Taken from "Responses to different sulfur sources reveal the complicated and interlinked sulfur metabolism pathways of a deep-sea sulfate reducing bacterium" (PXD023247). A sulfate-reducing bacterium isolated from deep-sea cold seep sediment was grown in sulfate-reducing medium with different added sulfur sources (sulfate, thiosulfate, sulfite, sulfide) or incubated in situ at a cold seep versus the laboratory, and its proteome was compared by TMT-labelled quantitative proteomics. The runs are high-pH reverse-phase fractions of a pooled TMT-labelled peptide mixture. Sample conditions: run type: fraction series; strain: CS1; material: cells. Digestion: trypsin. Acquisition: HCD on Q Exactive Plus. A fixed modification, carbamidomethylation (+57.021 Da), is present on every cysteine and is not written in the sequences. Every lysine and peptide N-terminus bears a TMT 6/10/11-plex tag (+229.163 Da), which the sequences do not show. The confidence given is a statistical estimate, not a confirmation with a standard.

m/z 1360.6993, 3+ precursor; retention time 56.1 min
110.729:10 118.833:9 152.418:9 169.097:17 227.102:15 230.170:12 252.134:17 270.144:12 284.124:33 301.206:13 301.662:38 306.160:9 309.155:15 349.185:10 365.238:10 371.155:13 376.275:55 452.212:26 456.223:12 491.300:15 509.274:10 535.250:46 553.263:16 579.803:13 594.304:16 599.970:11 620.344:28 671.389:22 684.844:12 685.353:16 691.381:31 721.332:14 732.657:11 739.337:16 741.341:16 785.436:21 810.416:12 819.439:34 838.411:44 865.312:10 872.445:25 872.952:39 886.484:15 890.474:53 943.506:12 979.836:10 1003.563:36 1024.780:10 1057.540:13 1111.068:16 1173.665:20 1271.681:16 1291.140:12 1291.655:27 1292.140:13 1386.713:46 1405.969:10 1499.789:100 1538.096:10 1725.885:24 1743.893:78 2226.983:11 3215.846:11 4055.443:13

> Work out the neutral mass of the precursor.
4079.076 Da, which is the difference m/z − 1.00728 multiplied by 3.

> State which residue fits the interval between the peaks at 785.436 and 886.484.
The two peaks differ by 101.048; this matches threonine (T), residue mass 101.048.

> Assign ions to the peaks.
376.275,y1 +K
491.300,y2 +D
620.344,y3 +E
691.381,y4 +A
819.439,y5 +Q
890.474,y6 +A
1003.563,y7 +L
1173.665,y9 +GL
1743.893,y15
872.445,y15++
1291.140,y23++
301.206,b1 +A
671.389,b4 +QIE
785.436,b5 +N
886.484,b6 +T
943.506,b7 +G
1057.540,b8 +N
1271.681,b10 +TL
1386.713,b11 +D
1499.789,b12 +L
1725.885,b14 +PE
169.097,int PA
227.102,int PE
252.134,int PAT-H2O
270.144,int PAT
284.124,int PEG
371.155,int PASD
452.212,int PEGPA
456.223,int PATW
553.263,int PEGPAT
230.170,whole tag
872.952,y15++ isotope

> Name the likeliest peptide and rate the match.
AQIENTGNTLDLPEGPATWVPASDEAGLLAQAEDK
Probability correct: 99%

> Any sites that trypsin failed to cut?
No site was missed.

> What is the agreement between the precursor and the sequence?
Taking 1360.6986 as the calculated m/z, the error equals +0.5 ppm.

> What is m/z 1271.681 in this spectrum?
What appears at m/z 1271.681 is b10, namely the first 10 residues (AQIENTGNTL), charge 1+.

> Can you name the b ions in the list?
b1, b4, b5, b6, b7, b8, b10, b11, b12 and b14.